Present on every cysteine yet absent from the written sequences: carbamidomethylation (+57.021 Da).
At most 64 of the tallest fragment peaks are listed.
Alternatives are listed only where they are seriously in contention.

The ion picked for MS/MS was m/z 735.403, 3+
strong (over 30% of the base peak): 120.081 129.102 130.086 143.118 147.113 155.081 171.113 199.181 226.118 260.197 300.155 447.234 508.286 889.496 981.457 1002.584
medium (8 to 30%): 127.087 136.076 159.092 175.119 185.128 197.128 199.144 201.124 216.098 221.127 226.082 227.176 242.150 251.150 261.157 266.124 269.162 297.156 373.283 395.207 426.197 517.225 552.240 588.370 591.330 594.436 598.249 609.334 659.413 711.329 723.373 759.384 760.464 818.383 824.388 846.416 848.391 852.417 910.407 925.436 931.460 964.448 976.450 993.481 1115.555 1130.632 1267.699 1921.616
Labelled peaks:
y1-H2O	129.10
y1-NH3	130.09
y1	147.11
a2	199.18
ASG internal	216.10
PGA internal	226.12
b2	227.18
GAI internal	242.15
y2	260.20
PGAA internal	297.16
y3	373.28
PGAAE internal	426.20
y6	588.37
y7	659.41
y8	760.46
b17(2+)	852.42
y9	889.50
y10	1002.58
y11	1130.63
y12	1267.70
Top candidate: LIPGAAEGDLHQIETASGAILK
Match confidence: near certain
Competing matches: none
Mods: none | Molecular formula: C97H162N26O32 | Explained intensity: 44% | Bonds covered: 12 of 21 | Taxon: Proteus mirabilis | Observed mass: 2203.187 Da
Apparently also in the isolation window: HSLGLTNEELADTFTEWNK, 3+, precursor 735.69. Ions: y2 261.16, b4 395.21, y3 447.23, b5 508.29, b6 609.33, y7 925.44

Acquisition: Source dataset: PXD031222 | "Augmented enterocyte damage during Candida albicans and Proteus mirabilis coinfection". The study covers Candida albicans and Proteus mirabilis HI4320. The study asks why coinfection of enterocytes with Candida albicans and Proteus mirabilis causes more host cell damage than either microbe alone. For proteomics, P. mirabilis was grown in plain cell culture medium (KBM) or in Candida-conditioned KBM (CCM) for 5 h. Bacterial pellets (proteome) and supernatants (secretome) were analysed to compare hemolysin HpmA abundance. Sample details: strain: HI4320; medium: KBM cell culture medium; treatment: none (unconditioned medium); time: 5 h. Protease: trypsin. MS instrument: Q Exactive HF.